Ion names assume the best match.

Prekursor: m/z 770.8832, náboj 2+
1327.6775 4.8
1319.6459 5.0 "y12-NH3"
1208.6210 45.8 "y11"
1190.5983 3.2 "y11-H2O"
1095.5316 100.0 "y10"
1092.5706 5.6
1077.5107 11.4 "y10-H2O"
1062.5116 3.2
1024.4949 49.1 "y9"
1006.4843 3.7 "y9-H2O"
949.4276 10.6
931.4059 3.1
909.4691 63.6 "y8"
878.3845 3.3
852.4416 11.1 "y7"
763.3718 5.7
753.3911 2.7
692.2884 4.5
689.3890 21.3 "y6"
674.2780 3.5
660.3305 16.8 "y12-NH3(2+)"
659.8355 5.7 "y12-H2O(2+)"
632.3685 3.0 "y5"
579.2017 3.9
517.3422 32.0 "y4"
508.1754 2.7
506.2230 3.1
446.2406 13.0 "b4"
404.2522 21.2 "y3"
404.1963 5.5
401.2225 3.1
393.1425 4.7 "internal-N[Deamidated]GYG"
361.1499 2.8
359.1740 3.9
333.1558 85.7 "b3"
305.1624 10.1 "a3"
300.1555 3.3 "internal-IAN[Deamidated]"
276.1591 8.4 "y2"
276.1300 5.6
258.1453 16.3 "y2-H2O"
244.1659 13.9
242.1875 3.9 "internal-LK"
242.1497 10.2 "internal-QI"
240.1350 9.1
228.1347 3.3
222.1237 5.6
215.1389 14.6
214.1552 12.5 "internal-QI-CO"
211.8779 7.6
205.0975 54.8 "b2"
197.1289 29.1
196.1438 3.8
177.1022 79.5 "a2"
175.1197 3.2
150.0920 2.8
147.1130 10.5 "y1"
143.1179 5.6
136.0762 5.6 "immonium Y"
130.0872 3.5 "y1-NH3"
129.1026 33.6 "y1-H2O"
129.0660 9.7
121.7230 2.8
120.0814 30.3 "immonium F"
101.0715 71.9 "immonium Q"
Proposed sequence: GFQIAN[Deamidated]GYGDLKEK
How sure: 99%
Other contenders: none
Formula: C69H105N17O23
Theoretical neutral mass: 1539.7569 Da
Error: -3.3 ppm
Protein: Serine-pyruvate aminotransferase (CD630_09940, Q18AJ4)
Position in protein: 315-328

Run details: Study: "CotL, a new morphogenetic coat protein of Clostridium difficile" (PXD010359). Sample origin: Clostridioides difficile 630. Spore protein pellets in 8 M urea/100 mM NH4HCO3, sonicated, reduced (TCEP), alkylated (iodoacetamide), digested with Lys-C then trypsin, C18 desalted; nLC-1000 coupled to Q Exactive HF, DDA. Conditions of this sample: strain: 630; material: spores; extract: total spore proteins, urea 8 M. Digestion: trypsin. MS2 spectra: HCD, acquired on Q Exactive HF.